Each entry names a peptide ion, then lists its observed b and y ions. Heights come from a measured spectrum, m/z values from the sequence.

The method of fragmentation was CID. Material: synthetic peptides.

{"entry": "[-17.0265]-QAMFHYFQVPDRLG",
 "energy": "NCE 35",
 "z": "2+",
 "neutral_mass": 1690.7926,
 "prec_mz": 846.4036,
 "peak_list": [[314.117, 2, "b3"], [345.224, 18, "y3"], [460.251, 2, "y4"], [461.185, 2, "b4"], [557.304, 100, "y5"], [568.255, 2, "b9 2+"], [598.244, 40, "b5"], [616.781, 24, "b10 2+"], [656.373, 27, "y6"], [689.849, 7, "y11 2+"], [752.346, 23, "b12 2+"], [755.369, 6, "y12 2+"], [761.308, 33, "b6"], [784.431, 23, "y7"], [790.888, 3, "y13 2+"], [808.888, 29, "b13 2+"], [908.376, 18, "b7"], [931.500, 56, "y8"], [1036.435, 33, "b8"], [1094.563, 54, "y9"], [1135.503, 61, "b9"], [1231.622, 10, "y10"], [1232.556, 9, "b10"], [1347.583, 7, "b11"]]}

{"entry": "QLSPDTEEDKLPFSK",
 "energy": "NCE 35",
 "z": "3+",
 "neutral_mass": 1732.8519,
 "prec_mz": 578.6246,
 "peak_list": [[360.226, 7, "y6 2+"], [417.740, 7, "y7 2+"], [478.266, 11, "y4"], [482.261, 4, "y8 2+"], [546.782, 7, "y9 2+"], [597.306, 33, "y10 2+"], [654.820, 11, "y11 2+"], [703.346, 100, "y12 2+"], [746.862, 44, "y13 2+"]]}

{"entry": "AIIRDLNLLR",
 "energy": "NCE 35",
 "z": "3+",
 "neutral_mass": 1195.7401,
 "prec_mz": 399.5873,
 "peak_list": [[175.119, 1, "y1"], [185.128, 13, "b2"], [201.147, 1, "y3 2+"], [258.169, 2, "y4 2+"], [288.203, 7, "y2"], [298.213, 1, "b3"], [341.716, 4, "b6 2+"], [372.224, 2, "y6 2+"], [450.275, 5, "y7 2+"], [455.279, 2, "b8 2+"], [506.817, 100, "y8 2+"], [515.330, 6, "y4"], [563.359, 3, "y9 2+"], [569.341, 2, "b5"], [682.425, 1, "b6"], [796.468, 1, "b7"]]}

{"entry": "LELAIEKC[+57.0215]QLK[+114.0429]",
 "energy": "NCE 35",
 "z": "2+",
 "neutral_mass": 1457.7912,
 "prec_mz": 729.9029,
 "peak_list": [[243.134, 25, "b2"], [261.156, 54, "y1"], [356.218, 25, "b3"], [374.240, 31, "y2"], [399.242, 10, "b7 2+"], [427.255, 38, "b4"], [460.237, 1, "y6 2+"], [502.298, 3, "y3"], [516.779, 6, "y7 2+"], [540.339, 18, "b5"], [543.287, 4, "b9 2+"], [552.298, 14, "y8 2+"], [599.829, 5, "b10 2+"], [608.840, 43, "y9 2+"], [662.329, 23, "y4"], [669.382, 19, "b6"], [673.361, 79, "y10 2+"], [790.424, 53, "y5"], [797.477, 7, "b7"], [919.467, 100, "y6"], [957.507, 14, "b8"], [1032.551, 53, "y7"], [1085.566, 30, "b9"], [1103.588, 27, "y8"], [1198.650, 82, "b10"], [1216.672, 10, "y9"]]}

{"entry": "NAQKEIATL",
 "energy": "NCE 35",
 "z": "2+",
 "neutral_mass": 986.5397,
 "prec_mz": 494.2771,
 "peak_list": [[186.087, 9, "b2"], [233.150, 37, "y2"], [286.145, 6, "b5 2+"], [304.187, 15, "y3"], [314.146, 11, "b3"], [342.687, 3, "b6 2+"], [378.206, 6, "b7 2+"], [401.737, 12, "y7 2+"], [417.271, 6, "y4"], [428.730, 100, "b8 2+"], [437.256, 11, "y8 2+"], [442.241, 6, "b4"], [546.313, 3, "y5"], [571.283, 8, "b5"], [674.408, 19, "y6"], [684.367, 39, "b6"], [755.405, 60, "b7"], [802.467, 26, "y7"], [856.452, 19, "b8"]]}

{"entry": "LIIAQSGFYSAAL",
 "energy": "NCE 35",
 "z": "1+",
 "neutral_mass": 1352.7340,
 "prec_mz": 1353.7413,
 "peak_list": [[524.271, 1, "y5"], [626.387, 2, "b6"], [683.409, 2, "b7"], [728.361, 2, "y7"], [815.393, 6, "y8"], [830.477, 9, "b8"], [943.452, 7, "y9"], [993.540, 29, "b9"], [1014.489, 11, "y10"], [1080.572, 17, "b10"], [1127.573, 7, "y11"], [1151.609, 52, "b11"], [1222.647, 100, "b12"], [1240.657, 1, "y12"]]}

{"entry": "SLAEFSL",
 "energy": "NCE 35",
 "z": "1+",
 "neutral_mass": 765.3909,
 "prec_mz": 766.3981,
 "peak_list": [[272.160, 6, "b3"], [366.202, 14, "y3"], [401.203, 30, "b4"], [495.245, 14, "y4"], [548.271, 100, "b5"], [566.282, 24, "y5"], [635.304, 95, "b6"]]}

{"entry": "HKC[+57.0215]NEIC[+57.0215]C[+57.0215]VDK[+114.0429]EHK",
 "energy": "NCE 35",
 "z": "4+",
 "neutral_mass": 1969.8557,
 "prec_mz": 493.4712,
 "peak_list": [[147.113, 4, "y1"], [213.600, 2, "b3 2+"], [257.465, 2, "y5 3+"], [261.459, 2, "b6 3+"], [266.161, 16, "b2"], [270.621, 10, "b4 2+"], [284.172, 14, "y2"], [290.487, 6, "y6 3+"], [314.802, 3, "b7 3+"], [328.180, 51, "y4 2+"], [335.142, 10, "b5 2+"], [343.831, 4, "y7 3+"], [385.693, 12, "y5 2+"], [391.684, 51, "b6 2+"], [397.174, 11, "y8 3+"], [401.169, 3, "b9 3+"], [413.214, 11, "y3"], [426.192, 12, "b3"], [434.869, 7, "y9 3+"], [435.227, 17, "y6 2+"], [439.511, 3, "b10 3+"], [471.700, 30, "b7 2+"], [477.883, 68, "y10 3+"], [515.243, 17, "y7 2+"], [515.898, 8, "y11 3+"], [520.224, 7, "b11 3+"], [540.235, 8, "b4"], [551.715, 35, "b8 2+"], [563.238, 21, "b12 3+"], [569.241, 11, "y12 3+"], [595.258, 100, "y8 2+"], [601.249, 16, "b9 2+"], [608.924, 66, "b13 3+"], [611.940, 15, "y13 3+"], [651.800, 39, "y9 2+"], [655.352, 20, "y4"], [658.763, 51, "b10 2+"], [669.277, 11, "b5"], [716.321, 8, "y10 2+"], [770.379, 35, "y5"], [773.343, 4, "y11 2+"], [779.832, 2, "b11 2+"], [782.361, 8, "b6"], [844.353, 2, "b12 2+"], [853.358, 2, "y12 2+"], [869.448, 8, "y6"], [942.392, 2, "b7"], [1029.478, 3, "y7"]]}

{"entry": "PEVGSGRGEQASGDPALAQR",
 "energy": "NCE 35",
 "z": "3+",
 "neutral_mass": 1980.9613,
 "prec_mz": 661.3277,
 "peak_list": [[227.103, 14, "b2"], [244.153, 1, "y4 2+"], [326.171, 7, "b3"], [328.198, 7, "y6 2+"], [374.215, 4, "y3"], [383.193, 1, "b4"], [385.711, 2, "y7 2+"], [457.738, 1, "y9 2+"], [470.225, 2, "b5"], [487.299, 5, "y4"], [499.239, 7, "b10 2+"], [534.757, 9, "b11 2+"], [557.286, 4, "y11 2+"], [558.336, 8, "y5"], [578.273, 9, "b12 2+"], [606.784, 4, "b13 2+"], [650.318, 6, "y13 2+"], [655.389, 65, "y6"], [683.347, 1, "b7"], [728.369, 2, "y14 2+"], [740.369, 1, "b8"], [748.342, 4, "b16 2+"], [756.879, 6, "y15 2+"], [770.416, 5, "y7"], [800.395, 9, "y16 2+"], [804.884, 4, "b17 2+"], [827.437, 14, "y8"], [828.906, 60, "y17 2+"], [840.403, 3, "b18 2+"], [869.411, 10, "b9"], [878.440, 100, "y18 2+"], [904.432, 2, "b19 2+"], [914.469, 11, "y9"], [942.962, 16, "y19 2+"], [985.506, 4, "y10"], [997.470, 2, "b10"], [1068.507, 2, "b11"], [1113.565, 1, "y11"], [1212.560, 1, "b13"], [1327.587, 3, "b14"]]}